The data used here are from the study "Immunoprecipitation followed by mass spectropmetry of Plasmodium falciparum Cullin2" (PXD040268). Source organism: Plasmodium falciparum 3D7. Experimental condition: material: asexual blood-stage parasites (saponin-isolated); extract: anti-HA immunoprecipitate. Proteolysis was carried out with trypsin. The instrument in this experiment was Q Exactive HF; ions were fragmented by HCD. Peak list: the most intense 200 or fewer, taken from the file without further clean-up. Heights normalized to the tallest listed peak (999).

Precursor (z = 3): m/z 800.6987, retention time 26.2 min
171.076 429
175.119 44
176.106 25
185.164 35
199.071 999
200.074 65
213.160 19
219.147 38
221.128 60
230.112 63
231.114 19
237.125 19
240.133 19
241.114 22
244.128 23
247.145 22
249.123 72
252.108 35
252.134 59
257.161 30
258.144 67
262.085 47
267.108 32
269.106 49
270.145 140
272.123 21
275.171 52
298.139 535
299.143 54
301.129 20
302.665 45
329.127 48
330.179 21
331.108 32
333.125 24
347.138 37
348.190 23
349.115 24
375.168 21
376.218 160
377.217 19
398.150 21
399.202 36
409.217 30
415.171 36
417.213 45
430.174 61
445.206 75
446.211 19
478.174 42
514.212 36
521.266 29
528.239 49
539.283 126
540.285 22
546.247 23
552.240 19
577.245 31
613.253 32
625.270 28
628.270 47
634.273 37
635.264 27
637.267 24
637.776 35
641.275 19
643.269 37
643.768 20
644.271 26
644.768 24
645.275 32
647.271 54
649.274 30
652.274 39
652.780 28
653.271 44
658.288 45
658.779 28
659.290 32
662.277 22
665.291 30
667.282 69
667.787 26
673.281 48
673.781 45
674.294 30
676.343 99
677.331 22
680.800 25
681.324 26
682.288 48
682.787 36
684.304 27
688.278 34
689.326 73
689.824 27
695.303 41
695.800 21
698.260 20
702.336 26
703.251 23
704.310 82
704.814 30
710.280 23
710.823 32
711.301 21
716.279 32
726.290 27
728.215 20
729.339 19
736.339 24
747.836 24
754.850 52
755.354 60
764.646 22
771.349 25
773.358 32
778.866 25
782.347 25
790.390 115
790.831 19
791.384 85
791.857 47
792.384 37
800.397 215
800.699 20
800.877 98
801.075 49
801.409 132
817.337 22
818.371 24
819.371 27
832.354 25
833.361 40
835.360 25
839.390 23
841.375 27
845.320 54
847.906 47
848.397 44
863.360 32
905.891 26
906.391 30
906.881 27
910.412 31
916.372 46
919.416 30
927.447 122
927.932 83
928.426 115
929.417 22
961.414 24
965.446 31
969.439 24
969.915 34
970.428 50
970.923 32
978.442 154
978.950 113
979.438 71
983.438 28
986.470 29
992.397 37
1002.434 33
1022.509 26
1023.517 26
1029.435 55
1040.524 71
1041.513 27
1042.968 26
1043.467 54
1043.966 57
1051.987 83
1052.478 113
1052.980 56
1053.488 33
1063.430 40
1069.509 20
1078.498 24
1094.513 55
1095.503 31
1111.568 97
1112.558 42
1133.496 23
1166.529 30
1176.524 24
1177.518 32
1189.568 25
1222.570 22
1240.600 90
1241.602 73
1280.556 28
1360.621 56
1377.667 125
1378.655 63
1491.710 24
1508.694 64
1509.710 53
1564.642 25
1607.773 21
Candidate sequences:
1) [+26.0157]-GDVFTC[+57.0215]SVMHEALHNHYTQK, probability 90%
Calculated monoisotopic mass: 2399.0787 Da; Error: -1.8 ppm; Share of listed intensity explained: 56%; Bond coverage: 17 of 19; Residues whose order the peaks leave open: G1-D2, Q19-K20
Peak annotations:
  171.08 a2
  199.07 b2
  200.07 b2 M+1
  219.15 VF-CO internal
  221.13 FT-CO internal
  230.11 TQ internal
  231.11 VM internal
  247.15 VF internal
  249.12 FT internal
  252.11 HN internal
  257.16 y2-H2O
  258.14 y2-NH3
  262.09 TC[+57.0215] internal
  267.11 HE internal
  269.11 MH internal
  270.15 y4++
  275.17 y2
  298.14 b3
  299.14 b3 M+1
  301.13 HY internal
  329.13 C[+57.0215]SV-H2O internal
  330.18 VFT-H2O internal
  331.11 TC[+57.0215]S-H2O internal
  347.14 C[+57.0215]SV internal
  348.19 VFT internal
  349.12 TC[+57.0215]S internal
  376.22 y3
  398.15 MHE internal
  415.17 NHY internal
  417.21 a4
  445.21 b4
  446.21 b4 M+1
  521.27 y4-H2O
  528.24 b5-H2O
  539.28 y4
  540.29 y4 M+1
  546.25 b5
  645.28 b11++
  676.34 y5
  688.28 b6-H2O
  689.33 y11++
  689.82 y11++ M+1
  754.85 y12++
  755.35 y12++ M+1
  773.36 y6-NH3
  790.39 y6
  800.70 parent+++
  839.39 y14-NH3++
  847.91 y14++
  910.41 y7-NH3
  919.42 y15-NH3++
  927.45 y7
  927.93 y15++
  928.43 y15++ M+1
  969.44 y16-H2O++
  969.92 y16-NH3++
  978.44 y16++
  978.95 y16++ M+1
  1022.51 y8-H2O
  1023.52 y8-NH3
  1040.52 y8
  1042.97 y17-H2O++
  1043.47 y17-NH3++
  1043.97 y17-NH3++ M+1
  1051.99 y17++
  1111.57 y9
  1240.60 y10
  1241.60 y10 M+1
  1360.62 y11-NH3
  1377.67 y11
  1508.69 y12
  1509.71 y12 M+1
  1607.77 y13